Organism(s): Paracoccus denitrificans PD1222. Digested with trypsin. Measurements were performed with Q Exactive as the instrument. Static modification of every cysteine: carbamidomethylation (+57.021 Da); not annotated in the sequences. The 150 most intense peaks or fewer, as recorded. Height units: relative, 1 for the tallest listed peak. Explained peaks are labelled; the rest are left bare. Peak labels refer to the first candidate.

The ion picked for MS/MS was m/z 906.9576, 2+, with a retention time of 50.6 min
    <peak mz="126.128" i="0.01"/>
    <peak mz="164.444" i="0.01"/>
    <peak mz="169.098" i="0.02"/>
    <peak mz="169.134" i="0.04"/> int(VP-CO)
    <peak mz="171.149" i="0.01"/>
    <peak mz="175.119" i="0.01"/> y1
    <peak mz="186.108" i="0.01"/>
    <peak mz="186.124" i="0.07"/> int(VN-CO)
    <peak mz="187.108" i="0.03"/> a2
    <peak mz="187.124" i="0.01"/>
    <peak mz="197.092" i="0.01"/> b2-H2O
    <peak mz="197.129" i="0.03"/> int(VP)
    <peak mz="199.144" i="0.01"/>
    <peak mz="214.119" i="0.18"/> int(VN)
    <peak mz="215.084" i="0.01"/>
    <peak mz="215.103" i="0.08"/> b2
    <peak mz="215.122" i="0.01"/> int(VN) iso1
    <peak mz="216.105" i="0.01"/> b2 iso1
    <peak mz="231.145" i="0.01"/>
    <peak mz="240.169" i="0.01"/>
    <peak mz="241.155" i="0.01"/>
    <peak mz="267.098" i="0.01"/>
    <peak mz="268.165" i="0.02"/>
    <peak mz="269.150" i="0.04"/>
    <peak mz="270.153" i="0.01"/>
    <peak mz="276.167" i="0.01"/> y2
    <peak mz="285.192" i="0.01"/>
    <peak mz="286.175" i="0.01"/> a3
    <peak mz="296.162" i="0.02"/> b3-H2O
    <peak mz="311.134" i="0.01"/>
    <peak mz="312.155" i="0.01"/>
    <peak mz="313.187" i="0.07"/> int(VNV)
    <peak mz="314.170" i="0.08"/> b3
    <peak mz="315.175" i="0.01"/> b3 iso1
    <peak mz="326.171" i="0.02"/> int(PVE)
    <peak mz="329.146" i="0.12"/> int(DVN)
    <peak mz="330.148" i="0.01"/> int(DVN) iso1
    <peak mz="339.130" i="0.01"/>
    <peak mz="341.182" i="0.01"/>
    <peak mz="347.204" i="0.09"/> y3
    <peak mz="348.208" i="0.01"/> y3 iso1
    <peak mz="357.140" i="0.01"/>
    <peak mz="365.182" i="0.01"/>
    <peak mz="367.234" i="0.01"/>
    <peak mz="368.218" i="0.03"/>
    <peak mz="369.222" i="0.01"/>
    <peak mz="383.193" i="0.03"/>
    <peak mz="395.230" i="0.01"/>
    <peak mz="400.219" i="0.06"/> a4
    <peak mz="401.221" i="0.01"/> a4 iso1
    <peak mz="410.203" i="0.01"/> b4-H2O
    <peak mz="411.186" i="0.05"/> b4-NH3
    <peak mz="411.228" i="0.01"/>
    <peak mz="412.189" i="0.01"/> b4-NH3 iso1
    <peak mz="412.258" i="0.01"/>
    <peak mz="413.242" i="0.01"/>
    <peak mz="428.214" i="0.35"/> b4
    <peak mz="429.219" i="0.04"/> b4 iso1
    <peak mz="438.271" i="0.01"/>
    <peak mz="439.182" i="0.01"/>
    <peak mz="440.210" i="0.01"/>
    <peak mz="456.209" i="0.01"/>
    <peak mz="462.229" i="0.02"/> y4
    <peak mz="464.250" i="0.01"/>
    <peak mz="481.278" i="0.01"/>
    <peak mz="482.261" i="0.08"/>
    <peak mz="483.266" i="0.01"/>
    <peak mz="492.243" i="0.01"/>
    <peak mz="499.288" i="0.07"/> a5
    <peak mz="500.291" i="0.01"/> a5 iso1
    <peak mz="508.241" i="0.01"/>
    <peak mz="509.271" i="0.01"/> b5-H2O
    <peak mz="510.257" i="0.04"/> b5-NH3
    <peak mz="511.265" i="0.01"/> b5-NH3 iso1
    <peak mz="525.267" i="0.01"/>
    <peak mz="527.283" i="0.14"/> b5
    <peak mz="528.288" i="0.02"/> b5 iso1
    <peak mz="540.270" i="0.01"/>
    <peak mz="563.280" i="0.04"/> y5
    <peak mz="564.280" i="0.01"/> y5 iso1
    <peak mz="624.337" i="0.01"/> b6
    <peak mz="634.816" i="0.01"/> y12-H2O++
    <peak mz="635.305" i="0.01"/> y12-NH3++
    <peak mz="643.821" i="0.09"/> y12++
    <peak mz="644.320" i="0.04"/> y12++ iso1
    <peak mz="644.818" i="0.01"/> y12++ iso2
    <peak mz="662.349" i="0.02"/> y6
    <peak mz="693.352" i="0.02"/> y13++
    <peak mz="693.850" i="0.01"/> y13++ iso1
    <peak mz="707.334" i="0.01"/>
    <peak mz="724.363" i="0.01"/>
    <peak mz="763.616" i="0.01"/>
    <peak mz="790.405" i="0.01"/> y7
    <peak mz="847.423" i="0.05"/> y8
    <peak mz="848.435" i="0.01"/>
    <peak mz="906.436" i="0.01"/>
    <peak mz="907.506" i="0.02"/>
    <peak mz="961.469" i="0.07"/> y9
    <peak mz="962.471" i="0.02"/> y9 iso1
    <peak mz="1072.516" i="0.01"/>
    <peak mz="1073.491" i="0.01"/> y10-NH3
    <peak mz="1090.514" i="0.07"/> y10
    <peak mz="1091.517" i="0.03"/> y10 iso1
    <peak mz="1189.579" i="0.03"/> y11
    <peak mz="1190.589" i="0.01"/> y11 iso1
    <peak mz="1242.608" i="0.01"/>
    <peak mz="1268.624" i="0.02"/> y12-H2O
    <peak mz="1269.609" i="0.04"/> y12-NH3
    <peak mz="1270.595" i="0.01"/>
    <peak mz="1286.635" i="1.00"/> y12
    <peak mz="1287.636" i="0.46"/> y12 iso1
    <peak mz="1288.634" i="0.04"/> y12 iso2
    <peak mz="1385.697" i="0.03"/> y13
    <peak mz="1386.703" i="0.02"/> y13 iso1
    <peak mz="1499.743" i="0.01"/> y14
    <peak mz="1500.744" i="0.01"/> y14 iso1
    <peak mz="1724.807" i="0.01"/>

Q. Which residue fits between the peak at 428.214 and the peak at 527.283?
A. The distance between the peaks is 99.069, which fits the residue mass of valine (V), 99.068.

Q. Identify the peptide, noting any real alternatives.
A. VDVNVPVENGQVTDATR
Assignment confidence: 99%